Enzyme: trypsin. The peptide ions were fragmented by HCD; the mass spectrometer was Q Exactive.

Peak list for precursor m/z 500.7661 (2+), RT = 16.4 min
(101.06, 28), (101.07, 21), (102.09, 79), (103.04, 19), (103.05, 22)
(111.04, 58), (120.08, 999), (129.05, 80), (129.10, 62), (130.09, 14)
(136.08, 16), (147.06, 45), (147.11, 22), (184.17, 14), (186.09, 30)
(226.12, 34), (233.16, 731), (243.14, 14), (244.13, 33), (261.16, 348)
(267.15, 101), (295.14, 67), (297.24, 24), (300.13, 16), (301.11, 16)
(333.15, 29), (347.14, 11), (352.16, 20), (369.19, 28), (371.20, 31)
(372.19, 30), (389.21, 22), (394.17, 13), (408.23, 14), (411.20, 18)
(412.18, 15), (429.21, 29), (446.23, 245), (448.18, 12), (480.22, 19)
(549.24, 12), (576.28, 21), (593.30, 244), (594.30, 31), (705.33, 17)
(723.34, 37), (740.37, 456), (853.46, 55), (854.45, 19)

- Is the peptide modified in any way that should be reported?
  No modifications to list.

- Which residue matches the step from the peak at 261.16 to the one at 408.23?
  The two peaks differ by 147.07; this matches phenylalanine (F), residue mass 147.07.

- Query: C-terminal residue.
  K, that is, lysine.

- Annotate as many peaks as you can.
  y(1) 147.11
y(3) 389.21
y(4) 446.23
y(5) 593.30
y(7) 853.46
b(2) 261.16
b(3) 408.23
b(6) 740.37
y(1)-H2O 129.10
y(1)-NH3 130.09
y(2)-H2O 243.14
y(2)-NH3 244.13
y(3)-H2O 371.20
y(3)-NH3 372.19
y(4)-NH3 429.21
y(5)-NH3 576.28
b(6)-NH3 723.34
a(2) 233.16
int GQ 186.09
int FF-CO 267.15
int FF 295.14
int GQN 300.13
int FGQ 333.15
int FFG 352.16
int FFGQ 480.22
imm. Q 101.07
imm. F 120.08

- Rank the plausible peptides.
  * FLFFGQNK [0.99]